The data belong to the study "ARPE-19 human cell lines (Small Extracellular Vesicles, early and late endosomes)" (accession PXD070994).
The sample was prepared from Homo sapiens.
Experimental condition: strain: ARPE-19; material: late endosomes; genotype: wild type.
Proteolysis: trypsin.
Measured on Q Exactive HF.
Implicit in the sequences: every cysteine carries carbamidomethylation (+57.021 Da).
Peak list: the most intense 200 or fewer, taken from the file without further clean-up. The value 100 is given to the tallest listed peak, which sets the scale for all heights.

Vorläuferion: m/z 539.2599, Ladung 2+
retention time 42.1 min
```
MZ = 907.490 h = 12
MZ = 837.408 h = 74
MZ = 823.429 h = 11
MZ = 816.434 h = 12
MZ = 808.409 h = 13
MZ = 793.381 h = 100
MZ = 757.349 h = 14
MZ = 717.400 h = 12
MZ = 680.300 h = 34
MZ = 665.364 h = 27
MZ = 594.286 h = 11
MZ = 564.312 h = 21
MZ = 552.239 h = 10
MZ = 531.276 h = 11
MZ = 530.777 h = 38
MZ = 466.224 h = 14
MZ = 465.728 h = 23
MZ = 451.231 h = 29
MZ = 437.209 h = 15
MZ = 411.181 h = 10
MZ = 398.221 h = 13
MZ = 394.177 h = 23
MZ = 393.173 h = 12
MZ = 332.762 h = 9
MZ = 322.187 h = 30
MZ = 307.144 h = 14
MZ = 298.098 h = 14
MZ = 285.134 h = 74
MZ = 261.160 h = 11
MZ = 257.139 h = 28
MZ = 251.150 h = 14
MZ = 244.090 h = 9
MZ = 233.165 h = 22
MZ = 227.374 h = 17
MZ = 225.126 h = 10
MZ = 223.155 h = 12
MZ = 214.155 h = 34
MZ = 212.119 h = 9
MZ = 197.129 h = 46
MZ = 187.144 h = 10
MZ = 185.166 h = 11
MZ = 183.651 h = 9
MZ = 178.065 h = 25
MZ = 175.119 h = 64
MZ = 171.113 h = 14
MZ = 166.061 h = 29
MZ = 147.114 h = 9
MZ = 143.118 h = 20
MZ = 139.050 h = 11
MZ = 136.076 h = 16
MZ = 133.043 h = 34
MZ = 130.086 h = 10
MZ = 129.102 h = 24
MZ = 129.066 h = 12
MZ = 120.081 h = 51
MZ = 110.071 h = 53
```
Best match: FHLQDFDR, 99%
Elemental formula: C49H68N14O14 | Calculated monoisotopic mass: 1076.5039 Da | Precursor error: +1.2 ppm | Explained intensity: 36% | Cleavages seen: 6 of 7 | Source protein: Transmembrane protein 17 (TMEM17, Q86X19) | Protein positions: 173-180 | Organism: Homo sapiens | Measured neutral mass: 1076.505 Da
Peaks accounted for:
| m/z | ion |
|---|---|
| 110.07 | immonium H |
| 120.08 | immonium F |
| 175.12 | y1 |
| 257.14 | a2 |
| 285.13 | b2 |
| 398.22 | b3 |
| 437.21 | y3 |
| 465.73 | y7++ |
| 552.24 | y4 |
| 680.30 | y5 |
| 793.38 | y6 |